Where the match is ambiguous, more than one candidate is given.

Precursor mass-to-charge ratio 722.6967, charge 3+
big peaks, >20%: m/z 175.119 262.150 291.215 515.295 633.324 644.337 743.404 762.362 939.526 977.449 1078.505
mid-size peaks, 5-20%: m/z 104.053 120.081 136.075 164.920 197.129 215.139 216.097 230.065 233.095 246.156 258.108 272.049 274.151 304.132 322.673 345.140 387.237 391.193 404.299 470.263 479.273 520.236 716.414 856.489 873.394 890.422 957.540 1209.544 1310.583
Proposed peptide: [iTRAQ4plex]-ELQEVITMTSQELEESR (prob. 0.99)
Chemical formula: C87[13C]3H152N23[15N]O35S; Calculated mass: 2165.0644 Da; Share of listed intensity explained: 81%; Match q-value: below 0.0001; Taxon: Mus musculus; Order taken from the database: none
Fragment matches: {"175.119": "y1", "262.150": "y2", "391.193": "y3", "520.236": "y4", "633.324": "y5", "762.362": "y6", "890.422": "y7", "977.449": "y8", "1078.505": "y9", "1209.544": "y10", "1310.583": "y11", "274.151": "b1", "387.237": "b2", "515.295": "b3", "644.337": "b4", "743.404": "b5", "856.489": "b6", "957.540": "b7", "873.394": "y7-NH3", "939.526": "b7-H2O", "246.156": "a1", "197.129": "int(IT-H2O)", "215.139": "int(IT)", "216.097": "int(SQ)", "233.095": "int(TM)", "258.108": "int(QE)", "345.140": "int(SQE)", "470.263": "int(LQEV)", "104.053": "M immonium"}

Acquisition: Sample organism: Mus musculus. The sample: material: sperm; itraq mix: Cmtm4 knockout and wild type. Cleaved with trypsin. Instrument | Q Exactive.